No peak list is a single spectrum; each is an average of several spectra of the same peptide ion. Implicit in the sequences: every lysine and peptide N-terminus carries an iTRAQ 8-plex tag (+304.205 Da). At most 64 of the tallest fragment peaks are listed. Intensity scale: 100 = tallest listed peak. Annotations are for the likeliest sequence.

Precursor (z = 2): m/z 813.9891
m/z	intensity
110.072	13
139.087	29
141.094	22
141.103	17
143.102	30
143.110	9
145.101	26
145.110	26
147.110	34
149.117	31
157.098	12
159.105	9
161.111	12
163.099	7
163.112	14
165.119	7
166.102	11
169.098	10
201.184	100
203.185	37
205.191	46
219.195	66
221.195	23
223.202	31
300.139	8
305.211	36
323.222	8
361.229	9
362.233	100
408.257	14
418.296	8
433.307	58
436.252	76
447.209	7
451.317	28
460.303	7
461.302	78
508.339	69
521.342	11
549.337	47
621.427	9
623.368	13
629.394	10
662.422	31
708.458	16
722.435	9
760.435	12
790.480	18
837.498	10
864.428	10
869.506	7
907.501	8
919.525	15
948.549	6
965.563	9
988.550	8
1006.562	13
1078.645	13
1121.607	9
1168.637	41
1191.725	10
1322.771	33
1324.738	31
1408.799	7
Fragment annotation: {"451.317": "y1 +K", "508.339": "y2 +G", "621.427": "y3 +I", "708.458": "y4 +S", "837.498": "y5 +E", "965.563": "y6 +Q", "1078.645": "y7 +L", "1191.725": "y8 +L", "436.252": "b1 +M", "549.337": "b2 +L", "662.422": "b3 +L", "790.480": "b4 +Q", "919.525": "b5 +E", "1006.562": "b6 +S", "433.307": "y1-H2O", "988.550": "b6-H2O", "408.257": "a1", "521.342": "a2", "305.211": "intact tag"}
Match: MLLQESIGK, confident
PTMs: only the fixed ones | Calculated mass: 1625.9636 Da | Share of listed intensity explained: 32% | Cleavages seen: 8 of 8 | Taxon: Escherichia coli | Residues whose order the peaks leave open: none

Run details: The sample material stems from Escherichia coli. Fragmented by HCD.